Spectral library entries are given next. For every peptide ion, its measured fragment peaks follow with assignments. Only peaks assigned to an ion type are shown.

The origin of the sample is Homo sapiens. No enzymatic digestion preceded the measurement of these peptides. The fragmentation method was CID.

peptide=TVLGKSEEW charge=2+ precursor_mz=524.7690
205.094 31 y1
314.206 48 b3
424.710 118 y7++
715.396 50 b7
735.325 205 y6
844.439 119 b8
848.415 999 y7
How sure: near certain, 99%

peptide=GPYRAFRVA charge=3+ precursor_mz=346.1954
127.087 82 a2
155.081 40 b2
237.626 26 b4++
273.145 17 b5++
327.188 366 y8+++
340.193 16 precursor-H2O+++
340.522 52 precursor-NH3+++
360.218 56 y6++
441.752 999 y7++
474.261 21 b8++
490.275 51 y8++
492.291 18 y4
How sure: near certain, 99%